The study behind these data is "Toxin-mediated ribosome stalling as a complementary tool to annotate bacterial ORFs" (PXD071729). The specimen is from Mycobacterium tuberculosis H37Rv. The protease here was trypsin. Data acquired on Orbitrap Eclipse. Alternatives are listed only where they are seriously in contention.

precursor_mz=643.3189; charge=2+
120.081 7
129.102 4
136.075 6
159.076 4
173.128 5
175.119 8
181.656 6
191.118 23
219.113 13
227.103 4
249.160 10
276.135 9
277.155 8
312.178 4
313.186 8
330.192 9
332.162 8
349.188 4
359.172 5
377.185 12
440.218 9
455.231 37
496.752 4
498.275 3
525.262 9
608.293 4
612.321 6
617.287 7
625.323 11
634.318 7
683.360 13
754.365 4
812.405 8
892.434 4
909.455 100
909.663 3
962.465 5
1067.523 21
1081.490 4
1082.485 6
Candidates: {"AFGTPEANSVHR": "near certain, 99%"}
PTMs: none | Calculated mass: 1284.6211 Da | Share of listed intensity explained: 73% | Cleavages seen: 9 of 11 | Protein match: Probable enoyl-CoA hydratase EchA5 (Enoyl hydrase) (Unsaturated acyl-CoA hydratase) (Crotonase) (echA5, I6Y4E8) | Taxon: Mycobacterium tuberculosis | Measured neutral mass: 1284.623 Da | Residues whose order the peaks leave open: A1-F2, S9-V10
Ions assigned: 175.119 -> y1; 312.178 -> y2; 498.275 -> y4; 612.321 -> y5; 683.360 -> y6; 812.405 -> y7; 909.455 -> y8; 455.231 -> y8 2+; 1067.523 -> y10; 219.113 -> b2; 276.135 -> b3; 377.185 -> b4; 892.434 -> y8-NH3; 496.752 -> y9-H2O 2+; 525.262 -> y10-H2O 2+; 359.172 -> b4-H2O; 191.118 -> a2; 349.188 -> a4; 634.318 -> p-H2O 2+; 159.076 -> internal GT; 227.103 -> internal PE; 120.081 -> immonium F